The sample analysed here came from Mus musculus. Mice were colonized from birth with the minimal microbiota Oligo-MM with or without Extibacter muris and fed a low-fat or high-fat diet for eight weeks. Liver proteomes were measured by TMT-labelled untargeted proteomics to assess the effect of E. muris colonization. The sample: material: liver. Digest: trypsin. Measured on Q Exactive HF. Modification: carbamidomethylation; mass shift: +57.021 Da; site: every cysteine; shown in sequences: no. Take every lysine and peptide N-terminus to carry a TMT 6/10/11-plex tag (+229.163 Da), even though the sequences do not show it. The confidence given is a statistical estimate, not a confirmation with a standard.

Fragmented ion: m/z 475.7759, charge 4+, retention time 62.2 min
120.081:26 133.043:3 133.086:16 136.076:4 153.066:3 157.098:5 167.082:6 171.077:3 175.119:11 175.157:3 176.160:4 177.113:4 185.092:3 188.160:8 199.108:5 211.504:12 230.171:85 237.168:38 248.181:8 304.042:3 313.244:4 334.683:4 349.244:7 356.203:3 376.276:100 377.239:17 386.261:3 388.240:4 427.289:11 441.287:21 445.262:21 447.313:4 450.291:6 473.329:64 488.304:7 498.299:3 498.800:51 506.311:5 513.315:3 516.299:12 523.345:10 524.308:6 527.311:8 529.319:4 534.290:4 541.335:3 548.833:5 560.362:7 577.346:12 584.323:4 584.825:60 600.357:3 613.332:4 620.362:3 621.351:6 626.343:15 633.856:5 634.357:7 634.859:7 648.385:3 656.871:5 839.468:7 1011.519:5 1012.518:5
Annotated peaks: 376.276 y1 +K | 473.329 y2 +P | 237.168 y2++ | 560.362 y3 +S | 377.239 b1 +F | 524.308 b2 +F | 441.287 b3++ +K | 498.800 b4++ +N(+0.98) | 527.311 b5++ +G | 584.825 b6++ +D | 626.343 b7-H2O++ | 349.244 a1 | 157.098 internal-SP-CO | 167.082 internal-SP-H2O | 185.092 internal-SP | 620.362 internal-FKN(+0.98) | 120.081 Imm-F | 230.171 intact tag
Plausible peptides:
1) FFKN(+0.98)GDTASPK [99%]
Modified residues: deamidation on N4
Chemical formula: C79[13C]12H141N16[15N]3O24
Explained intensity: 65%
Cleavages seen: 9 of 10
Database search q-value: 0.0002
From protein: Protein disulfide-isomerase (P4hb, P09103)